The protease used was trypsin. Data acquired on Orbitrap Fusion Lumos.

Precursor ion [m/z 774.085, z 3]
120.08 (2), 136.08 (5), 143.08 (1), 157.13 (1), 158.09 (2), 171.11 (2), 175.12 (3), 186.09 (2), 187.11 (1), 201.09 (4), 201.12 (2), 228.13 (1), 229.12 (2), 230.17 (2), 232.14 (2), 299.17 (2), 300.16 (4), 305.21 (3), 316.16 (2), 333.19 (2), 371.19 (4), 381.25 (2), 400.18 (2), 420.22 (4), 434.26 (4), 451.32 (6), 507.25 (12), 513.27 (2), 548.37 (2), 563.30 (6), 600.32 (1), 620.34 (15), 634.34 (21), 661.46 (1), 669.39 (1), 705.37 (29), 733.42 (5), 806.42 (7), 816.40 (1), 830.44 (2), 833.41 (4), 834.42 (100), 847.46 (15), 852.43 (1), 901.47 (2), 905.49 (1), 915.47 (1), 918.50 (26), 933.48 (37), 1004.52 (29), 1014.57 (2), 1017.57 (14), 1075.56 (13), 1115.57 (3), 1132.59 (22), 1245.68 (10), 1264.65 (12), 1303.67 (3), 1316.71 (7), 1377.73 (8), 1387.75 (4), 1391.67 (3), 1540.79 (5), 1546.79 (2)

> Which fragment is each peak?
y1+ 175.12; y2+ 232.14; y3+ 333.19; y4+ 420.22; y5+ 507.25; y6+ 620.34; y7+ 733.42; y8+ 847.46; y9+ 918.50; y10+ 1017.57; y11+ 1132.59; y12+ 1245.68; y13+ 1316.71; y14+ 1387.75; b1+ 434.26; b2+ 563.30; b3+ 634.34; b4+ 705.37; b5+ 834.42; b6+ 933.48; b7+ 1004.52; b8+ 1075.56; b10+ 1303.67; y1-NH3+ 158.09; y3-NH3+ 316.16; y8-NH3+ 830.44; y9-NH3+ 901.47; y11-NH3+ 1115.57; b5-H2O+ 816.40; b6-H2O+ 915.47; a5+ 806.42; a6+ 905.49; int AA 143.08; int VA 171.11; int AN 186.09; int EA 201.09; int IS 201.12; int NI 228.13; int EV 229.12; int ANI 299.17; int AEV 300.16; int AAEV 371.19; int DVAN 400.18; whole tag 305.21

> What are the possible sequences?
{"[+304.2071]-EEAAEVAALDVANIISSTGR": "99%"}

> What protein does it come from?
HIRA-interacting protein 3 (Hirip3, Q8BLH7), residues 530 to 549.

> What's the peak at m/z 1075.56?
The signal at m/z 1075.56 is annotated b8+: the first 8 residues (EEAAEVAA), charge 1+.

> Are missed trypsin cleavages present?
None.

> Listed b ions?
b1, b2, b3, b4, b5, b6, b7, b8 and b10.